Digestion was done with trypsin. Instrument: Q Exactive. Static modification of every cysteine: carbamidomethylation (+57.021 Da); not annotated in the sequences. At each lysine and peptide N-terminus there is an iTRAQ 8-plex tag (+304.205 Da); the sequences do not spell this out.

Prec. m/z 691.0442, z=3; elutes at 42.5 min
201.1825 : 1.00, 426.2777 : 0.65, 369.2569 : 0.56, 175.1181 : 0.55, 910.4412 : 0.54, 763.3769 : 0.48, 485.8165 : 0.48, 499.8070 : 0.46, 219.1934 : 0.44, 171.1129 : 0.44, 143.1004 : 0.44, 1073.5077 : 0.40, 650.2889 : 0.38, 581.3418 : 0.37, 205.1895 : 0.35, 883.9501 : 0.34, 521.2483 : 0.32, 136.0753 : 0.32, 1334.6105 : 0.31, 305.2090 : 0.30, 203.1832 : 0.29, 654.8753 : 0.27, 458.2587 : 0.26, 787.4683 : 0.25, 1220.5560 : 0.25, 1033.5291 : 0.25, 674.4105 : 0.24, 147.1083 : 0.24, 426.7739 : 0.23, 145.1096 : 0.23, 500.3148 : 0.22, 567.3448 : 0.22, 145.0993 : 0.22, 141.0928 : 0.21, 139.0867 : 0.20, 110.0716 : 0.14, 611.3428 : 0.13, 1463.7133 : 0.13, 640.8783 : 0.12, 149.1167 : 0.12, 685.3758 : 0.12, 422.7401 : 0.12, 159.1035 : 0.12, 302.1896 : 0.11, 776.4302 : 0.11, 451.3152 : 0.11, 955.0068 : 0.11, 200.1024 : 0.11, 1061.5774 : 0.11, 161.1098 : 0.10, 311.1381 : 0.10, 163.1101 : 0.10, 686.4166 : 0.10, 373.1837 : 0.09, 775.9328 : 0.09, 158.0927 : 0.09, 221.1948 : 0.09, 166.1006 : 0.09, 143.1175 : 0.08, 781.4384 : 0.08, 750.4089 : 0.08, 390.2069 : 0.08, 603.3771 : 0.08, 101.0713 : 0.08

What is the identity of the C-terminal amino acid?
It is arginine (R).

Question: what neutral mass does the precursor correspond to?
The expression (m/z − 1.00728) × 3 evaluates to 2070.111 Da.

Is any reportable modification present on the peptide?
No modification to report.

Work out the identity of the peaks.
- 426.2777: b2²⁺
- 369.2569: b1²⁺
- 175.1181: y1
- 910.4412: y7
- 763.3769: y6
- 499.8070: b3²⁺
- 1073.5077: y8
- 650.2889: y5
- 581.3418: b4²⁺
- 521.2483: y4
- 136.0753: immonium Y
- 1334.6105: y10
- 305.2090: tag ion
- 654.8753: b5²⁺
- 1220.5560: y9
- 685.3758: p-NH3³⁺
- 776.4302: b7²⁺ M+1
- 311.1381: FY internal
- 373.1837: y3-NH3
- 775.9328: b7²⁺
- 158.0927: y1-NH3
- 390.2069: y3

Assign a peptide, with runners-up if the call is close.
KNFYFLEMNTR 99%

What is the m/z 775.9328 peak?
Peak at m/z 775.9328, assigned b7²⁺: the first 7 residues (KNFYFLE), charge 2+.